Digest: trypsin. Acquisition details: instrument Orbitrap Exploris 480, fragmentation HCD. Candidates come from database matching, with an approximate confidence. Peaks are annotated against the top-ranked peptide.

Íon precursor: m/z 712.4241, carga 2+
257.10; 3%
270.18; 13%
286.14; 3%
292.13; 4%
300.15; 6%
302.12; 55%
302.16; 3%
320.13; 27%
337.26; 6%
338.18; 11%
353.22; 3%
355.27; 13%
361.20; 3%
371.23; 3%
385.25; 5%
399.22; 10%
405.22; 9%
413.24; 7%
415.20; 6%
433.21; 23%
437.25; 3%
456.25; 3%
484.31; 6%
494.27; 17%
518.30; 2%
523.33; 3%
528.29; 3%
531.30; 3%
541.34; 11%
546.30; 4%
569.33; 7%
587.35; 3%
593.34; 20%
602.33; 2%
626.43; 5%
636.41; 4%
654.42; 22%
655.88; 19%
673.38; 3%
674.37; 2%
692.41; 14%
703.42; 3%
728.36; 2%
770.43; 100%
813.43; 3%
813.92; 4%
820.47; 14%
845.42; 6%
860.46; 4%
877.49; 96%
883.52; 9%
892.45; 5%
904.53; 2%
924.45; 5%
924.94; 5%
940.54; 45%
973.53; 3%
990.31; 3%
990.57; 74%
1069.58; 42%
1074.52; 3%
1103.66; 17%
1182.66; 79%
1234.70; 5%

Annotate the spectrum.
| m/z | ion |
|---|---|
| 300.15 | internal LEG |
| 337.26 | b3-H2O |
| 353.22 | internal LPAA |
| 355.27 | b3 |
| 361.20 | y2 |
| 371.23 | internal KLE |
| 413.24 | internal LEGL |
| 484.31 | b4 |
| 523.33 | b5-H2O |
| 531.30 | y4 |
| 541.34 | b5 |
| 626.43 | a6 |
| 636.41 | b6-H2O |
| 654.42 | b6 |
| 655.88 | y12++ |
| 673.38 | y6 |
| 703.42 | precursor-H2O++ |
| 770.43 | y7 |
| 883.52 | y8 |
| 940.54 | y9 |
| 1069.58 | y10 |
| 1182.66 | y11 |

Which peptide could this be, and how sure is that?
LKLEGLPAAGLWR
Posterior probability: 0.99
Likely interfering peptide: STMILGQVVGVYR/2 at m/z 711.89, with b3 320.13, y2 338.18, b4 433.21, y3 437.25, y4 494.27, b5 546.30, y5 593.34, y6 692.41, y7 820.47, y8 877.49, y9 990.57, y10 1103.66, y11 1234.70